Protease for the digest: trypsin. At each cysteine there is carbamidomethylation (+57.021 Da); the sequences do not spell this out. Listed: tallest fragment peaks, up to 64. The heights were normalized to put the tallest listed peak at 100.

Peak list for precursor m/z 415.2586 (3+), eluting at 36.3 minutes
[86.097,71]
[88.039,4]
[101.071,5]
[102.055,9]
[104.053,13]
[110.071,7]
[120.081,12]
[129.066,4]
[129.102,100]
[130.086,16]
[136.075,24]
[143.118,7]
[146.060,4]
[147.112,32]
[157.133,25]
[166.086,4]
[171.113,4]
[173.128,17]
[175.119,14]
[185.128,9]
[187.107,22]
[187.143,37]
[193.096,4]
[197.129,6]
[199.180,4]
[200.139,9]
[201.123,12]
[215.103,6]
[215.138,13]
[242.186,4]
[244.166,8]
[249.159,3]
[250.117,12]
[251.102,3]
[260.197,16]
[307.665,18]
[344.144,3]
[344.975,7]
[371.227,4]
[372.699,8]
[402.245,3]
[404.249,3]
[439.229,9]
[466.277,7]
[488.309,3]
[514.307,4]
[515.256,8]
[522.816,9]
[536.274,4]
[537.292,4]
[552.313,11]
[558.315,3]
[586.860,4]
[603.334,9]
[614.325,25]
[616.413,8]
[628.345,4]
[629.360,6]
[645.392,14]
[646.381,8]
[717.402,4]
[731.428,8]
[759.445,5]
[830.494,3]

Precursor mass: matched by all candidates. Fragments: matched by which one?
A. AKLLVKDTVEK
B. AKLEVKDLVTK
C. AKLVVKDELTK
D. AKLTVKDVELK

D, AKLTVKDVELK.

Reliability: 99%
Peak labels: 129.102: y1-18, 86.097: Imm-L/I, 147.112: y1, 260.197: y2, 130.086: y1-17, 200.139: b2, 522.816: y9^2, 603.334: y5, 102.055: Imm-E, 731.428: y6, 466.277: y8^2, 586.860: y10^2, 371.227: y3-18, 514.307: y9-17^2, 242.186: y2-18, 88.039: Imm-D, 488.309: y4, 344.144: internal-DVE, 830.494: y7